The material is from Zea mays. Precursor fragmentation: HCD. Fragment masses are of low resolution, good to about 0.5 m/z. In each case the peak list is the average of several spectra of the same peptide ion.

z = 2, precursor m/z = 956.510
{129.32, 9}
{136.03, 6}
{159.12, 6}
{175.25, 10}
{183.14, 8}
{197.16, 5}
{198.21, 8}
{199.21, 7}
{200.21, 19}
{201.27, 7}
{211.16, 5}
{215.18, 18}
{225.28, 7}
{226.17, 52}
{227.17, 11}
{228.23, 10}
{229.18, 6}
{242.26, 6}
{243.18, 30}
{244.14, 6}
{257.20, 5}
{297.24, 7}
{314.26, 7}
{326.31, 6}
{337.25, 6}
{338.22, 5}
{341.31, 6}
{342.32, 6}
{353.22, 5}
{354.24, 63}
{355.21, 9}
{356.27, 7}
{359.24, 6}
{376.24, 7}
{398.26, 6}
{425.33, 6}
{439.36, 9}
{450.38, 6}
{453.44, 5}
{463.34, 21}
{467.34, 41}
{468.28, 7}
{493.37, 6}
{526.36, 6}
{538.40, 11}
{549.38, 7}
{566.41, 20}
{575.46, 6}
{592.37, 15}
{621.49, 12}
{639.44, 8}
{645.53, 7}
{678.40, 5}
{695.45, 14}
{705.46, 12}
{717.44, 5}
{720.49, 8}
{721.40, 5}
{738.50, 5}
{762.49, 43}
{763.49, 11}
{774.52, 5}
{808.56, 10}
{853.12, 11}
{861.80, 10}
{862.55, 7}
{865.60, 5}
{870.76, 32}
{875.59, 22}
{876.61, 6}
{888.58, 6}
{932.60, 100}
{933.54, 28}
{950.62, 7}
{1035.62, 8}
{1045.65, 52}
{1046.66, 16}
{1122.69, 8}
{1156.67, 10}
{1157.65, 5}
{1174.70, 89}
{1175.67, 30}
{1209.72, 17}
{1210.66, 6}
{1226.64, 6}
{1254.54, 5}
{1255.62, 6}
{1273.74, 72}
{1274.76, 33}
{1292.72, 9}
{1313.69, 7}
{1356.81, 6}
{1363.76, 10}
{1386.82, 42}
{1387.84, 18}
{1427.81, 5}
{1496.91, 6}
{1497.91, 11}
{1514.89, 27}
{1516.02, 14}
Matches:
* TAPQQLVELGLGLESSNR (confidence 99%)
Modifications: none | Theoretical neutral mass: 1911.0062 Da | Explained intensity: 54% | Backbone bonds with an ion: 14 of 17
Ion assignments: 175.25 [y1] | 242.26 [a3] | 359.24 [y3-NH3] | 376.24 [y3] | 398.26 [b4] | 463.34 [y4] | 526.36 [b5] | 592.37 [y5] | 621.49 [b6-H2O] | 639.44 [b6] | 705.46 [y6] | 720.49 [b7-H2O] | 738.50 [b7] | 762.49 [y7] | 763.49 [y7 13C] | 861.80 [y16-H2O²⁺] | 870.76 [y16²⁺] | 875.59 [y8] | 876.61 [y8 13C] | 932.60 [y9] | 933.54 [y9 13C] | 1045.65 [y10] | 1046.66 [y10 13C] | 1156.67 [y11-H2O] | 1174.70 [y11] | 1175.67 [y11 13C] | 1273.74 [y12] | 1274.76 [y12 13C] | 1386.82 [y13] | 1387.84 [y13 13C] | 1496.91 [y14-H2O] | 1497.91 [y14-NH3] | 1514.89 [y14] | 1516.02 [y14 13C]